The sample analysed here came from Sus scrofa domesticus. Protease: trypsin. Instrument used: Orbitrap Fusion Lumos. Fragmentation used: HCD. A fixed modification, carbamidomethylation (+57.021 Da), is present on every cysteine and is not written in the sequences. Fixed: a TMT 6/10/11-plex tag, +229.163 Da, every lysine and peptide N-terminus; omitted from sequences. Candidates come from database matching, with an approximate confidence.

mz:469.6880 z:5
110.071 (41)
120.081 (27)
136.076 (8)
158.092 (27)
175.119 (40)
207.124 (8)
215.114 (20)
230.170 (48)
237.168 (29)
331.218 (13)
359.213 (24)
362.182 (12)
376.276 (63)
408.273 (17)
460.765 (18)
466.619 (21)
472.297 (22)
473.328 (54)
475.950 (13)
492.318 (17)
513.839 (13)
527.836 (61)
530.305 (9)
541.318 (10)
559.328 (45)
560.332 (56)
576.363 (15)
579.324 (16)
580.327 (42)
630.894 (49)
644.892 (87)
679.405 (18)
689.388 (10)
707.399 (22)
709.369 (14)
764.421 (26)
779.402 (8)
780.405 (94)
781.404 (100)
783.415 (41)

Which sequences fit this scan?
DIKPAAPHHYLVAPK - 0.99

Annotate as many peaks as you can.
376.28 = y1 +K; 473.33 = y2 +P; 237.17 = y2^2; 408.27 = b3^2 +DIK; 492.32 = b5^2 +PA; 527.84 = b6^2 +A; 576.36 = b7^2 +P; 644.89 = b8^2 +H; 475.95 = b9^3 +H; 530.31 = b10^3 +Y; 110.07 = Imm-H; 136.08 = Imm-Y; 230.17 = cleaved tag

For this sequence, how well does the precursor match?
Error in ppm: 0.0 (calculated m/z 469.6880).

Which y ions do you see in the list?
y1 and y2.